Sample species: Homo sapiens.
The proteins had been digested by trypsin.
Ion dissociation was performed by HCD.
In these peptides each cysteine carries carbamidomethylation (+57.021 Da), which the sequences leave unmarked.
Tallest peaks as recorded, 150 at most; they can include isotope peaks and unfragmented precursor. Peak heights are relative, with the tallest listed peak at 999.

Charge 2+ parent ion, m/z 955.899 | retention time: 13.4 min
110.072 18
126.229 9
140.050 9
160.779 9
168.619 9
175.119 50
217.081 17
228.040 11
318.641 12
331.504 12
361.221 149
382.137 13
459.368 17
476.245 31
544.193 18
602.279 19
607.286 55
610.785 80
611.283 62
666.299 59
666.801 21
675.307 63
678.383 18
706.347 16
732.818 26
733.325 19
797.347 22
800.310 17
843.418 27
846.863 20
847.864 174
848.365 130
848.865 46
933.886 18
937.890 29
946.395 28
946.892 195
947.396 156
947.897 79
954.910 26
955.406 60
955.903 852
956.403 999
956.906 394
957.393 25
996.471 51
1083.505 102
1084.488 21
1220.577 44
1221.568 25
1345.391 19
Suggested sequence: TDTEDEHSH[+15.9949]HVMDSVR (65%) / TDTEDEHSHHVM[+15.9949]DSVR (35%)
Positional isomers that this scan does not fully resolve.
Neutral mass: 1909.783 Da
Ions assigned for the first candidate: 175.119 is y1 | 361.221 is y3 | 476.245 is y4 | 607.286 is y5 | 706.347 is y6 | 843.418 is y7 | 996.471 is y8 | 1083.505 is y9 | 1220.577 is y10 | 610.785 is y10++ | 675.307 is y11++ | 732.818 is y12++ | 797.347 is y13++ | 847.864 is y14++ | 217.081 is b2 | 602.279 is y10-NH3++ | 666.299 is y11-H2O++ | 544.193 is b5-H2O | 946.892 is precursor-H2O++ | 955.903 is precursor++ | 382.137 is internal-DEH | 110.072 is Imm-H | 611.283 is y10++ isotope | 666.801 is y11-H2O++ isotope | 733.325 is y12++ isotope | 848.365 is y14++ isotope | 848.865 is y14++ 2nd isotope | 947.396 is precursor-H2O++ isotope | 947.897 is precursor-H2O++ 2nd isotope | 956.403 is precursor++ isotope | 956.906 is precursor++ 2nd isotope